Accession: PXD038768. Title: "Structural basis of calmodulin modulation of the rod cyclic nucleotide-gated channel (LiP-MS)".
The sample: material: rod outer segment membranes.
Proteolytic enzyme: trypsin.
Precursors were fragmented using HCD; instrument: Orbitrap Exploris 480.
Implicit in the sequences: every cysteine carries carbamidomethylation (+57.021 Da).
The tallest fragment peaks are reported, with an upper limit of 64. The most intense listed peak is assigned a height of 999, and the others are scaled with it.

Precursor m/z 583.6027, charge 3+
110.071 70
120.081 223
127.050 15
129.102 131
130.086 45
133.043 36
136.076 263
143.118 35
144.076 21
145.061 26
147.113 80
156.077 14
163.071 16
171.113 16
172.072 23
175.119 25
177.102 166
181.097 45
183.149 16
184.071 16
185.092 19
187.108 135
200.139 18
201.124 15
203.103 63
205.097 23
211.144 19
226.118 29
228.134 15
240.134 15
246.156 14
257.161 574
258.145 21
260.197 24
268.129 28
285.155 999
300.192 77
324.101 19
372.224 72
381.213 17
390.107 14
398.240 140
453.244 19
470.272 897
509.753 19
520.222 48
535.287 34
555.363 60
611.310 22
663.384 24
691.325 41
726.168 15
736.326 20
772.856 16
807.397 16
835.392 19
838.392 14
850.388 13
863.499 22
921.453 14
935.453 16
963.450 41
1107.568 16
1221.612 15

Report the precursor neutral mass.
Take the m/z, subtract 1.00728, multiply what remains by 3, and you get 1747.786 Da.

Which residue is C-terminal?
Lysine (K).

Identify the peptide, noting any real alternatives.
GFYCNDESIKYPQK 99%

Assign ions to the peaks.
y1 = 147.113, y3 = 372.224, y4 = 535.287, y5 = 663.384, y7 = 863.499, y9 = 1107.568, y10 = 1221.612, y10^2+ = 611.310, y11^2+ = 691.325, y12^2+ = 772.856, b2 = 205.097, y1-18 = 129.102, y1-17 = 130.086, y2-18 = 257.161, y2-17 = 258.145, a2 = 177.102, int. CND = 390.107, immonium F = 120.081, immonium C(cam) = 133.043, immonium Y = 136.076